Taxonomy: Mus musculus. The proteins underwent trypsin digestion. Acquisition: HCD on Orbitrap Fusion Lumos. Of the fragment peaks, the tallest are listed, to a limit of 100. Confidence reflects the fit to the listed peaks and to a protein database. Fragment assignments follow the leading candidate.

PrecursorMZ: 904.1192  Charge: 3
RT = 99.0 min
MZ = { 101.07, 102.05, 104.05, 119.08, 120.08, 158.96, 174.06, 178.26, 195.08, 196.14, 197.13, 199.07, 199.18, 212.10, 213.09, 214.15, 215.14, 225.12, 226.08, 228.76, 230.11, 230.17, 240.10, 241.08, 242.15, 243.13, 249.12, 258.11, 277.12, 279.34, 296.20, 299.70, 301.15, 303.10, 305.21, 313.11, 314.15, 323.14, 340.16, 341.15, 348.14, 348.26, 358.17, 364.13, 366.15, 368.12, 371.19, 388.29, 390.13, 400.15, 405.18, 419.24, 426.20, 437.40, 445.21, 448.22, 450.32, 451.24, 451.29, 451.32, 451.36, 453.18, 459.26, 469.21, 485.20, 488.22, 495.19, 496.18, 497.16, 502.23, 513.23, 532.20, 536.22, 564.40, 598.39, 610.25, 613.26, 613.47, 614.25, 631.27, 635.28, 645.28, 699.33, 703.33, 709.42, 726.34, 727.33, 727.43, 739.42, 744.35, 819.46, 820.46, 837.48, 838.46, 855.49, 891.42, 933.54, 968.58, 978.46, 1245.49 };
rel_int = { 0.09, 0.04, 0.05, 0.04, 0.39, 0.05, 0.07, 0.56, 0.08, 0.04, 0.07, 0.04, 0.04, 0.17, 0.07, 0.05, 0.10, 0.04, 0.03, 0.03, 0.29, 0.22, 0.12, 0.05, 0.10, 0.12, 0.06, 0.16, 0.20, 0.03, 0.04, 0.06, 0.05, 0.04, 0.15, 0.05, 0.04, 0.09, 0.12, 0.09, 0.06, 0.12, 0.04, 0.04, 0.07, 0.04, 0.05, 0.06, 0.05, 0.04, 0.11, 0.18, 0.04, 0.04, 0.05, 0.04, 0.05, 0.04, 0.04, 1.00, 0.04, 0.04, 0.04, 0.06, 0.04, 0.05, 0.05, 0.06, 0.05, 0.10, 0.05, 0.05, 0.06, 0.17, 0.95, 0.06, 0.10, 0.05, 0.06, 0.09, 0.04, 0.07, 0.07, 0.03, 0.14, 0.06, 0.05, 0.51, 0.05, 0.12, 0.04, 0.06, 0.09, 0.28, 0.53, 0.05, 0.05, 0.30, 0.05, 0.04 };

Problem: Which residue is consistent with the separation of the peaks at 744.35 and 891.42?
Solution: The separation is 147.07, consistent with phenylalanine (F) at residue mass 147.07.

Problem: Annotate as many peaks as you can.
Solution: 101.07 -> Imm-Q, 102.05 -> Imm-E, 104.05 -> Imm-M, 120.08 -> Imm-F, 212.10 -> internal QT-H2O, 214.15 -> internal QI-CO, 215.14 -> a2, 225.12 -> b2-H2O, 230.11 -> internal QT, 240.10 -> internal EQ-H2O, 242.15 -> internal QI, 243.13 -> b2, 249.12 -> internal FE-CO, 258.11 -> internal EQ, 277.12 -> internal FE, 299.70 -> y2^2, 301.15 -> internal SNV, 305.21 -> tag ion, 340.16 -> internal QTQ-H2O, 348.14 -> internal FSM-H2O, 358.17 -> internal QTQ, 366.15 -> internal FSM, 371.19 -> internal IQE, 405.18 -> internal FEQ, 419.24 -> y4-H2O^2, 426.20 -> b5-H2O, 448.22 -> internal SNVF, 451.32 -> y1, 513.23 -> b6-H2O, 536.22 -> internal MFEQ, 598.39 -> y2, 645.28 -> b7, 709.42 -> y3-H2O, 726.34 -> b8-H2O, 727.33 -> b8-NH3, 727.43 -> y3, 744.35 -> b8, 837.48 -> y4-H2O, 838.46 -> y4-NH3, 855.49 -> y4, 891.42 -> b9, 968.58 -> y5, 978.46 -> b10

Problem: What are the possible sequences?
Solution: IEGGSSNVFSMFEQTQIQEFK(+304.21) (0.99)

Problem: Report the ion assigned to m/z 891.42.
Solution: For m/z 891.42, the assignment is b9: the first 9 residues (IEGGSSNVF), charge 1+.

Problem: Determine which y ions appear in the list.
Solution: y1, y2, y3, y4 and y5.